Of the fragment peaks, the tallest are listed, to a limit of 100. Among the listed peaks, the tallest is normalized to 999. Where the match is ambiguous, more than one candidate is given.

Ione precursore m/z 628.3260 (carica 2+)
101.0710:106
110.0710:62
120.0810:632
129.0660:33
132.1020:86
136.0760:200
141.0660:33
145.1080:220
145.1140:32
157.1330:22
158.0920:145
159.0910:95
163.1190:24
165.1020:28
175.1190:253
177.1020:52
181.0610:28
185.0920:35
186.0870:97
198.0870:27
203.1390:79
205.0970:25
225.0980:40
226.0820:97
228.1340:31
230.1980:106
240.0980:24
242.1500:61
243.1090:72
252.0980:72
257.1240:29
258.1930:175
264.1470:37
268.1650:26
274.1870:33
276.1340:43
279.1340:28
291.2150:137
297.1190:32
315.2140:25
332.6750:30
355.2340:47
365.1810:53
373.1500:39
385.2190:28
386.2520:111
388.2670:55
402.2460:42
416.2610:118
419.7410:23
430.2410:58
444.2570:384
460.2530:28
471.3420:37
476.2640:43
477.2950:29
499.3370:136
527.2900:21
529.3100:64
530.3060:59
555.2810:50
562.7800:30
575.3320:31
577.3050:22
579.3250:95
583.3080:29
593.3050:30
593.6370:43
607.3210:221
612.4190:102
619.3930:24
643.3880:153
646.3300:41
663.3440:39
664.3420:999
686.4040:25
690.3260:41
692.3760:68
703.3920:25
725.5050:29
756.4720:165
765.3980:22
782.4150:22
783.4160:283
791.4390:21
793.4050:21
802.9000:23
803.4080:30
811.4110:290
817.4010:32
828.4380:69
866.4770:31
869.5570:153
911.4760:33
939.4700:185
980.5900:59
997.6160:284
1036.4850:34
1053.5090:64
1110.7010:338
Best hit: [+144.1021]-LGEYGFQNAI
Probability: 50%
Other contenders: [+144.1021]-LGEYGFQNAL, 50%
Fragment annotation, assuming the first:
  101.0710 Q immonium
  120.0810 F immonium
  132.1020 y1
  136.0760 Y immonium
  145.1080 intact tag
  158.0920 internal NA-CO
  177.1020 internal GF-CO
  186.0870 internal NA
  203.1390 y2
  205.0970 internal GF
  230.1980 a1
  243.1090 internal QN
  258.1930 b1
  276.1340 internal FQ
  315.2140 b2
  416.2610 a3
  444.2570 b3
  579.3250 a4
  607.3210 b4
  646.3300 b5-H2O
  664.3420 b5
  783.4160 a6
  793.4050 b6-H2O
  811.4110 b6
  911.4760 a7
  939.4700 b7
  1036.4850 b8-NH3
  1053.5090 b8

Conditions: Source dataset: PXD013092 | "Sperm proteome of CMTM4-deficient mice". This sample is of Mus musculus origin. The protein sample was treated with trypsin for digestion. Mass spectrometer: Q Exactive.